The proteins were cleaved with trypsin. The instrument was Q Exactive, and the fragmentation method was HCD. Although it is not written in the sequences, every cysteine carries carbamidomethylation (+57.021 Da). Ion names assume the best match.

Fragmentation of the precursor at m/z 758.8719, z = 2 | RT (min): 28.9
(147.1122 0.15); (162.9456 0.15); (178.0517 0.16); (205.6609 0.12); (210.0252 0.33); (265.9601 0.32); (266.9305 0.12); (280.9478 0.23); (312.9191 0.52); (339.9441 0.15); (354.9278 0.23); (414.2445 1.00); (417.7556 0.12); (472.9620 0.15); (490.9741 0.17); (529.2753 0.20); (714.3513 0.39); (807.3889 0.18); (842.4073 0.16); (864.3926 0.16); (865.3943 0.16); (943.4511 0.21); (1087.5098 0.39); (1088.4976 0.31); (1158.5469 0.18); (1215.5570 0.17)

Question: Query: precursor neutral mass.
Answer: From (m/z − 1.00728) × 2 we get 1515.729 Da.

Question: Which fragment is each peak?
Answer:
| m/z | ion |
|---|---|
| 414.2445 | y4 |
| 529.2753 | y5 +D |
| 714.3513 | y7 +GQ |
| 842.4073 | y8 +Q |
| 943.4511 | y9 +T |
| 1087.5098 | y11 +GS |
| 1158.5469 | y12 +A |
| 1215.5570 | y13 +G |

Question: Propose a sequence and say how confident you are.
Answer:
1. LSTGAGSTQGQDPAAR (confidence 0.99)

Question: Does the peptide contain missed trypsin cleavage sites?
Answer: No site was missed.

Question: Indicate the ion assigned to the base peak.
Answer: It is y4 at m/z 414.2445: the last 4 residues (PAAR), charge 1+.